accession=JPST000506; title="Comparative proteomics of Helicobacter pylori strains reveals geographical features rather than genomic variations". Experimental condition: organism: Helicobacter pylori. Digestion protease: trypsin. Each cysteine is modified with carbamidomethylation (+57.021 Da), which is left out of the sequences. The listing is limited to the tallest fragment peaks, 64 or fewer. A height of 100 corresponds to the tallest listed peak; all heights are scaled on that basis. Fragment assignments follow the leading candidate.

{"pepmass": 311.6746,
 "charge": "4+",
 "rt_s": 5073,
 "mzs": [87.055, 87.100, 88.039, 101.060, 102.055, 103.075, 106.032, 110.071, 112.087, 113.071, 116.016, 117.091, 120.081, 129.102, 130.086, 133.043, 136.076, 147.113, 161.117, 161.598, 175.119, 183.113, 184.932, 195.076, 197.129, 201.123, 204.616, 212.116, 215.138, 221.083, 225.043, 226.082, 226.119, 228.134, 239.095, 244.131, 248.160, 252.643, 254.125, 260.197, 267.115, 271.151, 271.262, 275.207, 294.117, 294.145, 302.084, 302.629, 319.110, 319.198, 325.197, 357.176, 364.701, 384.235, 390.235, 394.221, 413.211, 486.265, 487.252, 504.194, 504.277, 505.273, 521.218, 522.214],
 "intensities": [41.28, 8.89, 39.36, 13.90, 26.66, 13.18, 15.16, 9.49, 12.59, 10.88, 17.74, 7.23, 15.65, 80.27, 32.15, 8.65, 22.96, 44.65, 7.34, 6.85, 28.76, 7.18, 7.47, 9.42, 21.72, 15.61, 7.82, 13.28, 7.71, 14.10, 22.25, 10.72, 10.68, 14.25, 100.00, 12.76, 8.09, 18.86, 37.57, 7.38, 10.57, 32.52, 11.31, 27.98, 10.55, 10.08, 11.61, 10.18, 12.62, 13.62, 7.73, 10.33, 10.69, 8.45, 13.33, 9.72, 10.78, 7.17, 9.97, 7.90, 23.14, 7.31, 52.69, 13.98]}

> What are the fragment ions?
{"87.055": "a1", "88.039": "D immonium", "102.055": "E immonium", "112.087": "R-17 immonium", "129.102": "y1-18", "130.086": "y1-17", "147.113": "y1", "244.131": "y4-17(2+)", "252.643": "y4(2+)", "254.125": "b2-17", "271.151": "b2", "275.207": "y2", "357.176": "int(LNE)", "364.701": "y6-18(2+)", "384.235": "b3", "390.235": "y3", "486.265": "y4-18", "487.252": "y4-17", "504.277": "y4"}

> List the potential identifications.
1. NRLNELNDKK | 99%

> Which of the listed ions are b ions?
b2 and b3.

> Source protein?
Chromosomal replication initiator protein DnaA (dnaA, O26057, Helicobacter pylori), residues 441 to 450.

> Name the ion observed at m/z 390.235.
m/z 390.235 is y3: the last 3 residues (DKK), charge 1+.